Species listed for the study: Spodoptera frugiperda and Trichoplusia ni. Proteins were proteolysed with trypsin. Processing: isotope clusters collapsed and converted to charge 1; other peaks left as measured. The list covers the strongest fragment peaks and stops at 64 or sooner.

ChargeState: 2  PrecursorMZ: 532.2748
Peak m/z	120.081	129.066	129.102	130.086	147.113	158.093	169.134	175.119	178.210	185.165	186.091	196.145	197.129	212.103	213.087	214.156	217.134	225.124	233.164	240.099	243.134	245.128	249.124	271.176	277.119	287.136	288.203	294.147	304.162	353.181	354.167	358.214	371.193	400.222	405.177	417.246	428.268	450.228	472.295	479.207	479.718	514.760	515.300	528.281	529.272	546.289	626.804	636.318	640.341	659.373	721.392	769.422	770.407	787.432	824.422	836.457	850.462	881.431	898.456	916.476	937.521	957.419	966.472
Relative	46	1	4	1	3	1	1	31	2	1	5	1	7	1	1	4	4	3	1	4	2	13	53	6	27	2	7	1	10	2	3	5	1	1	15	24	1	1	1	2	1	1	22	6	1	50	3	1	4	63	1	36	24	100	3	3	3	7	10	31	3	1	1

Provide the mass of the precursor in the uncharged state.
1062.535 Da, the result of (m/z minus 1.00728) times 2.

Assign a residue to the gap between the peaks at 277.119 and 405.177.
It works out to 128.058, which fits glutamine (Q) (residue mass 128.059).

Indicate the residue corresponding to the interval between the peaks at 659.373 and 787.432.
Observed difference: 128.059. Matching residue: glutamine (Q). Residue mass: 128.059.

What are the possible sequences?
FEQIELER
ID confidence: confident
Runners-up: n/a

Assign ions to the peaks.
  787.43 y6
  659.37 y5
  249.12 a2
  546.29 y4
  120.08 F immonium
  769.42 y6-H2O
  175.12 y1
  916.48 y7
  277.12 b2
  417.25 y3
  770.41 y6-NH3
  405.18 b3
  898.46 y7-H2O
  304.16 y2
  528.28 y4-H2O
  225.12 IE-H2O internal
  243.13 IE internal
  287.14 y2-NH3
  353.18 EQI-H2O internal
  450.23 y7-NH3(2+)
  400.22 y3-NH3
  371.19 EQI internal
  158.09 y1-NH3

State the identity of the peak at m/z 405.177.
The peak at m/z 405.177 is b3: the first 3 residues (FEQ), charge 1+.

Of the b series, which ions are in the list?
b2 and b3.

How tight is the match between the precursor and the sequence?
Error +0.4 ppm vs. calculated m/z 532.2746.

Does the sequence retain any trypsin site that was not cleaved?
Count: 0.